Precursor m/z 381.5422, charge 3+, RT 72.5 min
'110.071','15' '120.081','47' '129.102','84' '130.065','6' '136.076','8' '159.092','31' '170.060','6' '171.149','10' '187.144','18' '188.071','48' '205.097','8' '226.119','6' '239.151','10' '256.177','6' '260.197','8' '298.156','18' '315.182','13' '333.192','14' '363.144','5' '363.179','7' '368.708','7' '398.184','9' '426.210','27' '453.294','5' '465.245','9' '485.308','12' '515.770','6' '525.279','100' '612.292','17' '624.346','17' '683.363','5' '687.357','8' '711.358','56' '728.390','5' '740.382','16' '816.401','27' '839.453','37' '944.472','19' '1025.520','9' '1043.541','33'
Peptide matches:
1) VVRGPDWKW | 99%
PTMs: none
Chemical formula: C55H79N15O12
Calculated monoisotopic mass: 1141.6033 Da
Mass error: +1.3 ppm
Explained intensity: 18%
Bonds covered: 5 of 8
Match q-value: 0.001
Source protein: E3 ubiquitin-protein ligase MIB1 (MIB1, Q86YT6)
Protein's organism: Homo sapiens
Marked peaks:
ion	m/z
imm. W	159.09
a2	171.15
y1	205.10
y2-H2O	315.18
y2	333.19
b6	624.35
y7	944.47
y8	1043.54

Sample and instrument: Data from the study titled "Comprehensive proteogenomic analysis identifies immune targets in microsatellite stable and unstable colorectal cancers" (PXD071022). Sample from Homo sapiens. The sample: material: primary tumor tissue (colon); clinical group: colorectal adenocarcinoma; extract: HLA class I peptides (W6/32 immunoprecipitation). Peptides analyzed as is, no protease digest. Instrument | Orbitrap Ascend.